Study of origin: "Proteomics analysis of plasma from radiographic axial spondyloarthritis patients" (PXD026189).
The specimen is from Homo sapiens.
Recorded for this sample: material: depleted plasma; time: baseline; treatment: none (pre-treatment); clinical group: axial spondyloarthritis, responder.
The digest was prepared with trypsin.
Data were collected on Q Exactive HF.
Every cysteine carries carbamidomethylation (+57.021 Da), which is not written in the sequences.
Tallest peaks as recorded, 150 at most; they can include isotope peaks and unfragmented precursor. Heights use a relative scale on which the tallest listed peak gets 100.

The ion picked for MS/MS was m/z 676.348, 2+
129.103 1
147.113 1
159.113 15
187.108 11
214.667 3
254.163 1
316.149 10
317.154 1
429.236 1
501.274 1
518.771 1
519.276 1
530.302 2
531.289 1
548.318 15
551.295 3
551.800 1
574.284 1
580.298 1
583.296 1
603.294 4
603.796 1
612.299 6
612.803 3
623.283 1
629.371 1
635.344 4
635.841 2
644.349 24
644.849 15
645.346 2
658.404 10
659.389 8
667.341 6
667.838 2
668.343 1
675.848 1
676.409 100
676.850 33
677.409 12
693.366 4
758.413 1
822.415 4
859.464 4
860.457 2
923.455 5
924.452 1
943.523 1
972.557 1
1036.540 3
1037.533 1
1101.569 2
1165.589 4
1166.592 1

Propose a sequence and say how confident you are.
#1 SVQ[Deamidated]LTEKRM[Oxidation]DK [99%]

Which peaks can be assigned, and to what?
y1-H2O	129.103
y1	147.113
a2	159.113
b2	187.108
b3	316.149
b3 iso1	317.154
b4	429.236
y4-CH4SO	501.274
y8++	518.771
y8++ iso1	519.276
y9-CH4SO++	551.295
y9-CH4SO++ iso1	551.800
y9-H2O++	574.284
y9++	583.296
b10++	603.294
b10++ iso1	603.796
y5-CH4SO	629.371
precursor-CH4SO++	644.349
precursor-CH4SO++ iso1	644.849
precursor-CH4SO++ iso2	645.346
precursor-H2O++	667.341
precursor-H2O++ iso1	667.838
precursor-H2O++ iso2	668.343
y5	693.366
y6-CH4SO	758.413
y6	822.415
y7-CH4SO	859.464
y7	923.455
y7 iso1	924.452
b8	943.523
y8	1036.540
y9	1165.589
y9 iso1	1166.592

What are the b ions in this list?
b2, b3, b4, b8 and b10.

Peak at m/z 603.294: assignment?
The ion at m/z 603.294 is b10++, corresponding to the first 10 residues (SVQLTEKRMD), charge 2+.

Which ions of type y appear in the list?
y1, y5, y6, y7, y8 and y9.

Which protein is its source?
Complement C3 (C3, P01024), residues 672 to 682.